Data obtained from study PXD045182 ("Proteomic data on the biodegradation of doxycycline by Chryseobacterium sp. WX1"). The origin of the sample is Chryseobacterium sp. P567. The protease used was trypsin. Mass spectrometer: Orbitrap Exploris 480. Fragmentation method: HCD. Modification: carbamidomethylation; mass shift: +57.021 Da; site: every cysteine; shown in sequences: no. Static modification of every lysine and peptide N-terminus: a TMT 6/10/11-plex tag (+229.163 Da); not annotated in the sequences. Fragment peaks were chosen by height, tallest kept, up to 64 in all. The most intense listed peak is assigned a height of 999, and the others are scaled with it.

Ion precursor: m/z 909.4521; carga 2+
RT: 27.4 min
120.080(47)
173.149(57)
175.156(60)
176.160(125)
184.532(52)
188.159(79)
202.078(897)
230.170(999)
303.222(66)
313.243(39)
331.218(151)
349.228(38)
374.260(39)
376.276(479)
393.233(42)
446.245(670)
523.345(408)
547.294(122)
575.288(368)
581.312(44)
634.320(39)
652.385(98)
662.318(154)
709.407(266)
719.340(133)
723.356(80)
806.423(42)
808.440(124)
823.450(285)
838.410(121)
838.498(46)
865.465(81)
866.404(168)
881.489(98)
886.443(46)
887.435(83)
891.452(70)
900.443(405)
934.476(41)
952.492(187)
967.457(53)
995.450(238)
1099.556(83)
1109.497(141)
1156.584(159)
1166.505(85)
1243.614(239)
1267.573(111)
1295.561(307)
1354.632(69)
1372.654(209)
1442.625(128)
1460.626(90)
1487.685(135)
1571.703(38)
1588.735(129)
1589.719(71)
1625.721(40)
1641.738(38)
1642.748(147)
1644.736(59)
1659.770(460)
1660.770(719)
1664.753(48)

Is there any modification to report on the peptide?
No modification to report.

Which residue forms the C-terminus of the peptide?
The residue is lysine (K).

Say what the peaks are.
376.276,y1 +K
523.345,y2 +F
652.385,y3 +E
709.407,y4 +G
823.450,y5 +N
952.492,y6 +E
1099.556,y7 +F
1156.584,y8 +G
1243.614,y9 +S
1372.654,y10 +E
1487.685,y11 +D
331.218,b1 +T
446.245,b2 +D
575.288,b3 +E
662.318,b4 +S
719.340,b5 +G
866.404,b6 +F
995.450,b7 +E
1109.497,b8 +N
1166.505,b9 +G
1295.561,b10 +E
1442.625,b11 +F
806.423,y5-17
934.476,y6-18
1354.632,y10-18
303.222,a1
547.294,a3
634.320,a4
838.410,a6
967.457,a7
900.443,parent-18^2+
120.080,F immonium
230.170,intact tag

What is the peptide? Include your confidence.
TDESGFENGEFK, confident, 99%